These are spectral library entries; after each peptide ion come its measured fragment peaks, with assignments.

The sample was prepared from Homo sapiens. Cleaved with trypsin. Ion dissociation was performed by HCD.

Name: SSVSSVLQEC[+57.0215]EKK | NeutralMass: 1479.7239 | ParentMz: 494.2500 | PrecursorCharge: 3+
m/z           intensidad    asignación
=========================================
101.0716      141           Imm-Q
102.0557      445           Imm-E
104.0171      120
110.0719      164
120.0812      187
129.0663      297
129.1027      999           y1-H2O
130.0866      209           y1-NH3
136.0761      237
141.0660      136
147.0767      494           a2
147.1130      270           y1
157.0608      94            b2-H2O
159.1131      445
173.1288      225
175.0717      385           b2
175.1194      220
185.1652      211
187.1081      197
201.1239      112
240.1344      150
256.1295      573           b3-H2O
256.6457      161
274.1402      181           b3
275.2081      195           y2
371.2383      102
467.7372      120           y7²⁺
478.2523      119
535.2740      536
564.2831      158           y4
577.8184      315
591.8161      120
604.3041      124           y10²⁺
615.3100      113
627.3282      89
693.3231      235           y5
804.3577      216           y6-NH3
821.3831      262           y6
882.4304      143
934.4679      392           y7
//
Reliability: very high